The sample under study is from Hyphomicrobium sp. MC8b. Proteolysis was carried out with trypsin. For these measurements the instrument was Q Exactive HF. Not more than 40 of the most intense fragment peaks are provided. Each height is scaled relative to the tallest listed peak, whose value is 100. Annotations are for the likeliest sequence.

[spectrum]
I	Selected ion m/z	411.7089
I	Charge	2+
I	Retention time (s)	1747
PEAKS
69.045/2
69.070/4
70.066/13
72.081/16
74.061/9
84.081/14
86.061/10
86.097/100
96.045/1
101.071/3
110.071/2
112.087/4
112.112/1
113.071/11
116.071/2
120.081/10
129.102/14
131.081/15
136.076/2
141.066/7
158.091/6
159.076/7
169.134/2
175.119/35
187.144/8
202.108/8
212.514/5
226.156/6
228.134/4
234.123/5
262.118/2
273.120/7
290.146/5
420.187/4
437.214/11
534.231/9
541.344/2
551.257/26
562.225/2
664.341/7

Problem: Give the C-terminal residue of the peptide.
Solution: The residue is arginine (R).

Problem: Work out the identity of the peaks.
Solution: imm L/I at 86.097; y1 at 175.119; y4 at 551.257; a2 at 131.081; y3 at 437.214; imm F at 120.081; imm T at 74.061; y4-NH3 at 534.231; y5 at 664.341; y2-NH3 at 273.120; b2 at 159.076; b2-H2O at 141.066; y1-NH3 at 158.091; internal NF-CO at 234.123; y2 at 290.146; imm R-NH3 at 112.087; y3-NH3 at 420.187; internal IN at 228.134; internal NF at 262.118

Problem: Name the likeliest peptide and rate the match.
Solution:
#1 GTINFDR [secure]